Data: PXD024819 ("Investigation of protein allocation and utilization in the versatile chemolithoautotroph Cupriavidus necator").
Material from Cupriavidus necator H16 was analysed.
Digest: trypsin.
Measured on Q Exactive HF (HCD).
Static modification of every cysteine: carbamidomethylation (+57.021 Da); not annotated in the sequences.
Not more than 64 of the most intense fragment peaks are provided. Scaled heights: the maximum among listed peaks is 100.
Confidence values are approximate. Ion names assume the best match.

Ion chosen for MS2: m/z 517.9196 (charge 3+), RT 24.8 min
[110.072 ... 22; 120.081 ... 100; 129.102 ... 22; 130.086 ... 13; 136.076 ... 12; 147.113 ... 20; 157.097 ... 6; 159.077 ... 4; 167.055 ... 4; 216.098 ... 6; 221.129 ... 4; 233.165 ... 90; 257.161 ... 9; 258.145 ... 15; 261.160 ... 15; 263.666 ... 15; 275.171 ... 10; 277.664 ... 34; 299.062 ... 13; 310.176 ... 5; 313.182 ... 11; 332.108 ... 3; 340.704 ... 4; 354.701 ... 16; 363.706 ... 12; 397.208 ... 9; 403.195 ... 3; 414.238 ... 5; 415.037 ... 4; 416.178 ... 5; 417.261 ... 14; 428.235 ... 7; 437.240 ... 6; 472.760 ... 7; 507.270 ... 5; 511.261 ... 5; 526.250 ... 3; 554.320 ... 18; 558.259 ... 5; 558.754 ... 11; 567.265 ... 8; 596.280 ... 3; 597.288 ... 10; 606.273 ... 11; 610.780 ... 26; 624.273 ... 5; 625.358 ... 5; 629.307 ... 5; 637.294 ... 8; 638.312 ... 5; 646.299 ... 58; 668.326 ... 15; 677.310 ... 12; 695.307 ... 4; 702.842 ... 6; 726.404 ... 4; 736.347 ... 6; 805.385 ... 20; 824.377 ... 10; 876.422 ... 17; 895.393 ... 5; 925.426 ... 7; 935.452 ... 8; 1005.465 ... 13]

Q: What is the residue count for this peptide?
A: Number of residues: 14.

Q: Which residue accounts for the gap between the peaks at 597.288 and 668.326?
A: Delta = 71.038; match: alanine (A) (residue mass 71.037).

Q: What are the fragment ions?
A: y1 = 147.113; y2 = 310.176; y3 = 397.208; y4 = 526.250; y5 = 597.288; y6 = 668.326; y7 = 805.385; y7 2+ = 403.195; y8 = 876.422; y9 = 1005.465; y10 2+ = 567.265; y11 2+ = 610.780; y12 2+ = 646.299; y13 2+ = 702.842; b2 = 261.160; y1-H2O = 129.102; y1-NH3 = 130.086; y10-H2O 2+ = 558.259; y10-NH3 2+ = 558.754; y12-H2O 2+ = 637.294; a2 = 233.165; internal AS = 159.077; internal SQ = 216.098; internal ASQE = 416.178; imm. H = 110.072; imm. F = 120.081; imm. Y = 136.076

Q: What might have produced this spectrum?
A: FIASQEAHAAESYK
ID confidence: confident, 99%
Close rivals: none close
Another precursor seems to contribute: RLFHATFASEDQK (3+), giving y2 = 275.171; b3 = 417.261; b4 = 554.320; y5 = 606.273; b5 = 625.358; y6 = 677.310; b6 = 726.404; y7 = 824.377; y8 = 925.426